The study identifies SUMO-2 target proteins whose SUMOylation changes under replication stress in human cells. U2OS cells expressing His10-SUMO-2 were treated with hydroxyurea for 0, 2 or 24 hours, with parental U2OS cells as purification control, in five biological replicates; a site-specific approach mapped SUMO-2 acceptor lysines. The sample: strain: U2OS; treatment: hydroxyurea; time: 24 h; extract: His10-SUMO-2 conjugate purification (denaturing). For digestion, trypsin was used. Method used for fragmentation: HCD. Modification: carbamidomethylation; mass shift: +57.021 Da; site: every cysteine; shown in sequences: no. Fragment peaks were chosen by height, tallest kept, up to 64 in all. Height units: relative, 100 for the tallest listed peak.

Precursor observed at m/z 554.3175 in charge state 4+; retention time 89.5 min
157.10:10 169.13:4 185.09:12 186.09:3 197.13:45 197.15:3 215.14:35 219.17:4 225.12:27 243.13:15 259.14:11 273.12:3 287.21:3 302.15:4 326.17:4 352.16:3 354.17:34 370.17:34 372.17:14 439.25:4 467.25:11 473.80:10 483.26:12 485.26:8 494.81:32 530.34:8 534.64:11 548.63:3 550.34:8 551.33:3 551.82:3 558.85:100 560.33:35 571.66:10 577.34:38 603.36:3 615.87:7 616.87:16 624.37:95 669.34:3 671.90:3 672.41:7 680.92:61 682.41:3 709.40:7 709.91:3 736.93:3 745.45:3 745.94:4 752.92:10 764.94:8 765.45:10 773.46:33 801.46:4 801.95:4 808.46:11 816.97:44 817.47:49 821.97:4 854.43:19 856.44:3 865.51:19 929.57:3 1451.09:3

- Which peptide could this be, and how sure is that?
  EIELPSGQLMGLFNRIIRK
How sure: firm

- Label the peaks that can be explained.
  157.10 internal PS-CO | 185.09 internal PS | 186.09 internal GQ | 215.14 a2+ | 225.12 b2-H2O+ | 243.13 b2+ | 273.12 internal SGQ | 302.15 internal LMG | 354.17 b3-H2O+ | 370.17 internal PSGQ | 372.17 b3+ | 467.25 b4-H2O+ | 473.80 y7++ | 483.26 internal PSGQL | 485.26 b4+ | 530.34 y8++ | 550.34 y9-NH3++ | 558.85 y9++ | 577.34 y15+++ | 624.37 y10++ | 672.41 y11-NH3++ | 680.92 y11++ | 764.94 y13-NH3++ | 765.45 y13-NH3++ iso1 | 773.46 y13++ | 808.46 y14-NH3++ | 816.97 y14++ | 817.47 y14++ iso1 | 854.43 b8+ | 865.51 y15++ | 929.57 y7-NH3+

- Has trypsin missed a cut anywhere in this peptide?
  2 left uncut: after R15 and R18.

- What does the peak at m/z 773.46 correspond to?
  What appears at m/z 773.46 is y13++, namely the last 13 residues (GQLMGLFNRIIRK), charge 2+.

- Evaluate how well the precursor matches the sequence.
  The error is +2.5 ppm, given a calculated m/z of 554.3161.